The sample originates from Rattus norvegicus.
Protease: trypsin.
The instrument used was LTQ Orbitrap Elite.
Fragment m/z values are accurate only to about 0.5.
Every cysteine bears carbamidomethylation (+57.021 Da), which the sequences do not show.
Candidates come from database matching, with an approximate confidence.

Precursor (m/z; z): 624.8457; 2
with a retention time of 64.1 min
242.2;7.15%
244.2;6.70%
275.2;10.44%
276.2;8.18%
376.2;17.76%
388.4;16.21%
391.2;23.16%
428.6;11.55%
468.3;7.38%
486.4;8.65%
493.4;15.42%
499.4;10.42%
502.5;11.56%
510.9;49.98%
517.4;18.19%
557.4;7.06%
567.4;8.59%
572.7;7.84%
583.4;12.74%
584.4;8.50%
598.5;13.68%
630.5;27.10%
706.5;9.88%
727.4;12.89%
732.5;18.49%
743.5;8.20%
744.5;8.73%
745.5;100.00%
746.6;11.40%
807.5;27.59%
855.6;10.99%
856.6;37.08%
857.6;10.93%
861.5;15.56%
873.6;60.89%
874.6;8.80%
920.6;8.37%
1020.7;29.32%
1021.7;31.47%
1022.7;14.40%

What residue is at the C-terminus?
K = lysine.

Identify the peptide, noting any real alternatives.
(fo)-SLFQDLELKK 0.85; alternatively S(fo)LFQDLELKK 0.05
These differ only in where the modification sits.

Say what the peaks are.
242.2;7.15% unknown
244.2;6.70% unknown
275.2;10.44% y2
276.2;8.18% unknown
376.2;17.76% b3
388.4;16.21% y3
391.2;23.16% unknown
428.6;11.55% unknown
468.3;7.38% unknown
486.4;8.65% b4-H2O
493.4;15.42% unknown
499.4;10.42% y4-H2O
502.5;11.56% unknown
510.9;49.98% y8^2
517.4;18.19% y4
557.4;7.06% unknown
567.4;8.59% y9^2
572.7;7.84% unknown
583.4;12.74% unknown
584.4;8.50% unknown
598.5;13.68% unknown
630.5;27.10% y5
706.5;9.88% unknown
727.4;12.89% unknown
732.5;18.49% b6
743.5;8.20% unknown
744.5;8.73% unknown
745.5;100.00% y6
746.6;11.40% y6+i
807.5;27.59% unknown
855.6;10.99% y7-H2O
856.6;37.08% y7-NH3
857.6;10.93% y7-NH3+i
861.5;15.56% b7
873.6;60.89% y7
874.6;8.80% y7+i
920.6;8.37% unknown
1020.7;29.32% y8
1021.7;31.47% unknown
1022.7;14.40% unknown

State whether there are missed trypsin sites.
1; cleavage was missed after K9.

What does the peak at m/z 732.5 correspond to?
That peak, m/z 732.5, is b6: the first 6 residues (SLFQDL), charge 1+.

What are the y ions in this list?
y2, y3, y4, y5, y6, y7, y8 and y9.